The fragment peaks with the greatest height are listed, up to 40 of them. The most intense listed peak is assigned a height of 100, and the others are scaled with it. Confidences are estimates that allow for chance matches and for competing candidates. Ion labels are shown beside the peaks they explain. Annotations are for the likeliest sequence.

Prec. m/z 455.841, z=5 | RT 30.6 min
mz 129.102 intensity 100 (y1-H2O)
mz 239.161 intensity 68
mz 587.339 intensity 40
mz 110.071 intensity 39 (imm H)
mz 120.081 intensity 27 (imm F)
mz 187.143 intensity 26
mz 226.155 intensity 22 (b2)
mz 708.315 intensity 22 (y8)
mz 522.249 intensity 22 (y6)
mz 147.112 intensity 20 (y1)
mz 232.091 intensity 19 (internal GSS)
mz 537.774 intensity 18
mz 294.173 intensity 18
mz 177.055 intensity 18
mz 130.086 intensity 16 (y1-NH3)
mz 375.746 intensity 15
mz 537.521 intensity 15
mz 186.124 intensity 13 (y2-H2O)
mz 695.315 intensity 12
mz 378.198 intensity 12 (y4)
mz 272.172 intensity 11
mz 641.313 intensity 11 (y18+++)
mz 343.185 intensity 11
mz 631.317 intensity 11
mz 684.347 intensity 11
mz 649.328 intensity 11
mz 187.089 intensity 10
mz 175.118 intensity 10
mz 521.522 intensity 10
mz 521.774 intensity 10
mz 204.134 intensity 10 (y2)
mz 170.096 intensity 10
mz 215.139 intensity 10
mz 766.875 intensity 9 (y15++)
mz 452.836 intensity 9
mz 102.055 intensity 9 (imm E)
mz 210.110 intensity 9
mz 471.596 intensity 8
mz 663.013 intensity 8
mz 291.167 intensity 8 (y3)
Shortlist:
1. KPKFELGKLM[Oxidation]ELHGEGSSSGK	90%
Mods: oxidation on M10; Chemical formula: C99H163N27O32S; Matched intensity: 49%; Cleavages seen: 9 of 20; Protein's organism: Homo sapiens; Stretches of unproven order: K1-P2, F4-L6, G7-H13, G14-E15, G16-S17

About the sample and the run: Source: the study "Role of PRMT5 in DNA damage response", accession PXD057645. The sample comes from Homo sapiens. Sample conditions: treatment: untreated. Protease for the digest: trypsin. The spectra come from Orbitrap Exploris 240, and fragmentation was by HCD.